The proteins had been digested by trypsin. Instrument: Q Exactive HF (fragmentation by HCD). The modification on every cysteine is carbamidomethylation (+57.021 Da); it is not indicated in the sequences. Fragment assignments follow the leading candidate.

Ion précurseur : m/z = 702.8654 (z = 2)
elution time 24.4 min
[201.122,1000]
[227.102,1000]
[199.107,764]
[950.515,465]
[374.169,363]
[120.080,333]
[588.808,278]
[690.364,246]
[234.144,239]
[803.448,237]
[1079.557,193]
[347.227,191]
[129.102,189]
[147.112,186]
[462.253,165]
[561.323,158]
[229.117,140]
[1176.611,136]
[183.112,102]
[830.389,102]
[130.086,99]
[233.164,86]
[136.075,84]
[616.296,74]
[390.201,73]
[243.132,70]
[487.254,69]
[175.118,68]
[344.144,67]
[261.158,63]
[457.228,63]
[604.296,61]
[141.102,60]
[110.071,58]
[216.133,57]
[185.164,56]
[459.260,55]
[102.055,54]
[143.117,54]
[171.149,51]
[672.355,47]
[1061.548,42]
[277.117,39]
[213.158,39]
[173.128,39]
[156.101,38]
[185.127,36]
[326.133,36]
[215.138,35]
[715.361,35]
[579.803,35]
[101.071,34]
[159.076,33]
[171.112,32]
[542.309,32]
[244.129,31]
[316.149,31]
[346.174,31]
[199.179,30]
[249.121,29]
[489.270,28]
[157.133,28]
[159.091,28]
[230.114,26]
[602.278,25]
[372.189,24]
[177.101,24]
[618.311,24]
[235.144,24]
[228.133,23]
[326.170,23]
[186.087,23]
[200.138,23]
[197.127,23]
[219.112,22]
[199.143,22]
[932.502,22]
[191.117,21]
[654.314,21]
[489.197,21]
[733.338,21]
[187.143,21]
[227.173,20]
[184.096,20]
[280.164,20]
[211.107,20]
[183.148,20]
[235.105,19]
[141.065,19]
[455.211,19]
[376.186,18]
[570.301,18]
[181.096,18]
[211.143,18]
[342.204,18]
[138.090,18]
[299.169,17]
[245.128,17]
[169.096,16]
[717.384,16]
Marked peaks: 147.112 y1; 234.144 y2; 347.227 y3; 462.253 y4; 561.323 y5; 690.364 y6; 803.448 y7; 950.515 y8; 1079.557 y9; 1176.611 y10; 588.808 y10^2; 229.117 b2; 326.170 b3; 455.211 b4; 602.278 b5; 715.361 b6; 129.102 y1-18; 130.086 y1-17; 216.133 y2-18; 672.355 y6-18; 932.502 y8-18; 1061.548 y9-18; 579.803 y10-18^2; 211.107 b2-18; 201.122 a2; 183.148 int(LP-28); 199.107 int(PE-28); 211.143 int(LP); 215.138 int(IE-28); 227.102 int(PE); 233.164 int(FI-28); 243.132 int(IE); 249.121 int(EF-28); 261.158 int(FI); 277.117 int(EF); 316.149 int(DLS); 326.133 int(EVD-18); 344.144 int(EVD); 372.189 int(EFI-18); 374.169 int(PEF); 390.201 int(EFI); 457.228 int(IEVD); 487.254 int(LPEF); 489.270 int(FIEV); 616.296 int(PEFIE); 102.055 imm. E; 120.080 imm. F
Top hit: DLPEFIEVDLSK
Match confidence: almost certain, 99%
Calculated monoisotopic mass: 1403.7184 Da | Mass error: -1.5 ppm | Neutral mass: 1403.716 Da | Order taken from the database: D1-L2